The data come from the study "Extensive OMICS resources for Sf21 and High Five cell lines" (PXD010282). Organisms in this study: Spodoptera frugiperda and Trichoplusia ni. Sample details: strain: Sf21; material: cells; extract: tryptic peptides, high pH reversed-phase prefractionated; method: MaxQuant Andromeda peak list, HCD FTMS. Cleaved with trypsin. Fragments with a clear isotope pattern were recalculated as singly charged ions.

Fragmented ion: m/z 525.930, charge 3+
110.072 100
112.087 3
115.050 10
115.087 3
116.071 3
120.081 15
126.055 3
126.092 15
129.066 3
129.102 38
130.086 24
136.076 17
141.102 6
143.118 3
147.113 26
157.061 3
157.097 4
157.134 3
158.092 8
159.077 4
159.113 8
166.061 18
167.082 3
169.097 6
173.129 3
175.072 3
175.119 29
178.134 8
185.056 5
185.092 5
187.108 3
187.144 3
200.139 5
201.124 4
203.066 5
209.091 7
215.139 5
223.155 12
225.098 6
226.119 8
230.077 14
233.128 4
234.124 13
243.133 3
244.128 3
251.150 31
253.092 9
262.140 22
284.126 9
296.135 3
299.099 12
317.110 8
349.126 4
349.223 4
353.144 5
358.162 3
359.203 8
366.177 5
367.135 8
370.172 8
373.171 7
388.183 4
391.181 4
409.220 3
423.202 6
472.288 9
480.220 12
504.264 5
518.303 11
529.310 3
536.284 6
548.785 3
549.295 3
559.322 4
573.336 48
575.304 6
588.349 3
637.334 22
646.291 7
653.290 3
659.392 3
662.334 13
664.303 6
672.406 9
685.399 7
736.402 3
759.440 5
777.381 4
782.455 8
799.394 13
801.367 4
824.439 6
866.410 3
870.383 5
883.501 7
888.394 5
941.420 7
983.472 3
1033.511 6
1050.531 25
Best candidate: LHDNPSLHSALEDK
Confidence: 99%
Runners-up: none close
Modified residues: none; Monoisotopic mass: 1574.7689 Da; Bond coverage: 11 of 13; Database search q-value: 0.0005; Neutral mass: 1574.768 Da; Order not shown by the fragments: L1-H2, P5-S6
Ions assigned: 110.072 imm(H); 129.102 y1-18; 130.086 y1-17; 147.113 y1; 223.155 a2; 244.128 y2-18; 251.150 b2; 262.140 y2; 296.135 internal HSA; 358.162 internal LED; 366.177 b3; 367.135 internal HDN; 373.171 y3-18; 391.181 y3; 409.220 internal LHSA; 480.220 b4; 504.264 y4; 548.785 y10^2; 575.304 y5; 646.291 b6-18; 662.334 y6; 664.303 b6; 777.381 b7; 799.394 y7; 983.472 b9-18